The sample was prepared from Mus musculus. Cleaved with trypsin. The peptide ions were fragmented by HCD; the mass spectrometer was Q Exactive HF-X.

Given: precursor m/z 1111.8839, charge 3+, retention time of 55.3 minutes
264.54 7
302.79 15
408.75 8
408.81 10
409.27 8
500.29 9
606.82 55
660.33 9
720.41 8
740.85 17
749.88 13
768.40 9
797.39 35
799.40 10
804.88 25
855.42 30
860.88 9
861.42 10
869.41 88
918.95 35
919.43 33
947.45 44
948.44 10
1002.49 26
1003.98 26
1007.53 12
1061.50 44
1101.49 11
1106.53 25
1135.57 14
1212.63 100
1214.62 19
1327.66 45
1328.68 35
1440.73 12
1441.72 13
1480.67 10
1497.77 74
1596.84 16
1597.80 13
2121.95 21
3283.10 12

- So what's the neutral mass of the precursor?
  Neutral mass: 3332.630 Da; formula: (m/z − 1.00728) × 3.

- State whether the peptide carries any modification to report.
  None to report.

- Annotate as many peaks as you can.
  y_6+ 768.40
y_7+ +S 855.42
y_8+ +F 1002.49
y_10+ +PL 1212.63
y_10++ 606.82
y_11+ +D 1327.66
y_12+ +I 1440.73
y_13+ +G 1497.77
y_14+ +V 1596.84
b_6+ 660.33
b_7+ +H 797.39
b_9+ +PL 1007.53
b_10+ +Q 1135.57
b_13++ +SEE 740.85
b_14++ +Q 804.88
b_15++ +E 869.41
b_16++ +V 918.95
b_17++ +G 947.45
b_18++ +I 1003.98
b_19++ +D 1061.50
y_4-H2O+ 500.29
b_15-NH3++ 860.88
y_12+ M+1 1441.72

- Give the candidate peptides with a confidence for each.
  SVSETRHPLQSEEQEVGIDPLFSYSNKTR (firm, 99%)

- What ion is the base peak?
  m/z 1212.63 = y_10+; the last 10 residues (PLFSYSNKTR), charge 1+.